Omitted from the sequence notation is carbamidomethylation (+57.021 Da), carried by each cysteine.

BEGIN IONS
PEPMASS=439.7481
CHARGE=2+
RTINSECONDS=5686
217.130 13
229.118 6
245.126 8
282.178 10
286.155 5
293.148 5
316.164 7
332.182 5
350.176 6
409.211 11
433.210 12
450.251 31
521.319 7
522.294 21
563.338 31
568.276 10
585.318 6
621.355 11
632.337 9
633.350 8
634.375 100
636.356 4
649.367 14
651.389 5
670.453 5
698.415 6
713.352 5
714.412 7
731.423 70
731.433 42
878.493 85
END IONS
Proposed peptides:
* FPALFQR (fairly confident, 95%)
Modifications: none
Calculated monoisotopic mass: 877.4810 Da
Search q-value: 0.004
Observed mass: 877.482 Da
Fragment annotation: a2 217.130, b2 245.126, y2-NH3 286.155, b3 316.164, y3 450.251, y4 563.338, y5 634.375, y6-NH3 714.412, y6 731.423, p 878.493

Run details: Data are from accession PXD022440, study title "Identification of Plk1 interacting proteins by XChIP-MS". The analysed material came from Xenopus laevis. Experimental condition: material: chromatin immunoprecipitate from sperm nuclei replicated in egg extract; extract: formaldehyde cross-linked chromatin immunoprecipitation, in-gel tryptic digest. The digest was prepared with trypsin. Instrument for these spectra: TripleTOF 4600.